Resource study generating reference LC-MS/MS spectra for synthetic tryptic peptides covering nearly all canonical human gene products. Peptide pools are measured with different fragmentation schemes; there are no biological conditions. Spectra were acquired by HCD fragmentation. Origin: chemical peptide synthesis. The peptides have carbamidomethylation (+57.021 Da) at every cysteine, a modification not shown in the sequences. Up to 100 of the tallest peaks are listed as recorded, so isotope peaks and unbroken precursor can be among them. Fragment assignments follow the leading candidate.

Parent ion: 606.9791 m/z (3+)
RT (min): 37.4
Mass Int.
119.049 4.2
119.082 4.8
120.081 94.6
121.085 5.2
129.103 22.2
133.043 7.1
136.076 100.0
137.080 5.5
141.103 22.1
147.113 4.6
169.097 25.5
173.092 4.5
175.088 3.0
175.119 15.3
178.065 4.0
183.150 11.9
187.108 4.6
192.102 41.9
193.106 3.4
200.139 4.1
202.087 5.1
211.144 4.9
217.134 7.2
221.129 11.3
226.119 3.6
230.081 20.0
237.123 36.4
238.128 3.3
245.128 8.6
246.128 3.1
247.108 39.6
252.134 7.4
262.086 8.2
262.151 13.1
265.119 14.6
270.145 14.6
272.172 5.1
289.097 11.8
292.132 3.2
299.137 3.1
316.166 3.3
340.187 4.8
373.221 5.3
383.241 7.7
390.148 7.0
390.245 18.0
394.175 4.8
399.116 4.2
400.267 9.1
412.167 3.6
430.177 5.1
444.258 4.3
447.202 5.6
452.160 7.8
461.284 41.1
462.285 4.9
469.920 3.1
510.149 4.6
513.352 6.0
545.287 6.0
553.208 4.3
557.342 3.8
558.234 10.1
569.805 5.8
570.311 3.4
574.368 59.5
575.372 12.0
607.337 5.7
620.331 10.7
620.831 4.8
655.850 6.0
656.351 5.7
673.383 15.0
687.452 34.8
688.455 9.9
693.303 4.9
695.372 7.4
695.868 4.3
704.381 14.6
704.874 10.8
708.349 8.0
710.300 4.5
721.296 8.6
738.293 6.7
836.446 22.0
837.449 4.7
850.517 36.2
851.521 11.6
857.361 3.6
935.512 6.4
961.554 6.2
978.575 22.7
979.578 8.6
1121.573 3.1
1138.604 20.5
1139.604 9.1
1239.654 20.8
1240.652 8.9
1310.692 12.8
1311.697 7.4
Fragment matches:
y1	175.12
y2	262.15
y3	390.25
y4	461.28
y5	574.37
y6	687.45
y7	850.52
y8	978.58
y9	1138.60
y9++	569.81
y10	1239.65
y10++	620.33
y11	1310.69
y11++	655.85
y12++	704.38
y12+++	469.92
b2	265.12
y2-NH3	245.13
y3-NH3	373.22
y4-NH3	444.26
y5-NH3	557.34
y8-NH3	961.55
y9-NH3	1121.57
y12-H2O++	695.37
b2-H2O	247.11
b3-H2O	394.18
a2	237.12
int(PA-CO)	141.10
int(PA)	169.10
int(AT)	173.09
int(AK)	200.14
int(PAT-H2O)	252.13
int(TC)	262.09
int(PAT)	270.15
int(CQ)	289.10
int(QY)	292.13
int(FPA)	316.17
int(TCQ)	390.15
int(PATC)	430.18
int(CQY)	452.16
int(TCQY)	553.21
int(PATCQ)	558.23
int(PATCQY)	721.30
imm. F	120.08
imm. C(cam)	133.04
imm. Y	136.08
imm. F 13C	121.09
imm. Y 13C	137.08
a2 13C	238.13
y4 13C	462.29
y9++ 13C	570.31
y5 13C	575.37
y10++ 13C	620.83
y11++ 13C	656.35
y6 13C	688.46
y12-H2O++ 13C	695.87
y7 13C	851.52
y8 13C	979.58
y9 13C	1139.60
y10 13C	1240.65
y11 13C	1311.70
Top candidate: YTFPATCQYILAKSR, probability 99%
Chemical formula: C83H127N21O23S
Monoisotopic mass: 1817.9134 Da
Explained intensity: 75%
Bond coverage: 13 of 14
Precursor neutral mass: 1817.915 Da